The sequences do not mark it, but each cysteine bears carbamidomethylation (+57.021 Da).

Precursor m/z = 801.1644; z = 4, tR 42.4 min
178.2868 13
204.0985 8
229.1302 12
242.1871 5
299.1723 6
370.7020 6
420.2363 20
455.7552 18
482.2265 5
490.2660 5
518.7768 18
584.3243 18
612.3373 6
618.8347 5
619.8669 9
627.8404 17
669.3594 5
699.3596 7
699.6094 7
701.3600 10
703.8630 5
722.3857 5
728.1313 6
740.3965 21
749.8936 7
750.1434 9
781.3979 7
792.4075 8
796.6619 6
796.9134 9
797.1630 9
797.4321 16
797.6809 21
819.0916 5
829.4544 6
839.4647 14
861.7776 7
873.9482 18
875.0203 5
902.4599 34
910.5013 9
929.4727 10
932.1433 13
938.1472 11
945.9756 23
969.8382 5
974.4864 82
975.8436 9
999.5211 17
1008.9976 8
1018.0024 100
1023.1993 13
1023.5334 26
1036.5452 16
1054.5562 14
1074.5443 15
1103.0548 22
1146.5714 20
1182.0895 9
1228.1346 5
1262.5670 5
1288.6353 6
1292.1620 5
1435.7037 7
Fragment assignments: 229.1302 = y4-H2O^2+, 299.1723 = b3, 482.2265 = b5-NH3, 612.3373 = b6, 669.3594 = b7, 701.3600 = y6, 722.3857 = b8-H2O, 740.3965 = b8, 796.6619 = precursor-H2O^4+, 796.9134 = precursor-NH3^4+, 797.1630 = precursor-NH3^4+ iso1, 829.4544 = y7, 839.4647 = b9, 873.9482 = y15^2+, 902.4599 = y16^2+, 910.5013 = b10, 945.9756 = y17^2+, 974.4864 = y18^2+, 1008.9976 = y19-H2O^2+, 1018.0024 = y19^2+, 1036.5452 = b12-H2O, 1054.5562 = b12, 1074.5443 = y20^2+, 1103.0548 = y21^2+, 1146.5714 = y22^2+, 1182.0895 = y23^2+, 1288.6353 = y11, 1435.7037 = y12
Possible identities:
1. QAVAEIGAVASGISGSGPTLFALCDKPETAQR | 98%
Modified residues: only the fixed ones
Error: +4.7 ppm
Cleavages seen: 17 of 31
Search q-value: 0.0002
Measured neutral mass: 3200.628 Da

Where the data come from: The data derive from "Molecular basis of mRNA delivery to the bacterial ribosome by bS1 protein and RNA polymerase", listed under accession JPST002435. The sample was taken from Escherichia coli. The sample: fraction: peptide SEC fraction 6. Peptides were produced with trypsin as the protease. Tandem mass spectra were obtained on Orbitrap Fusion Lumos by means of HCD fragmentation.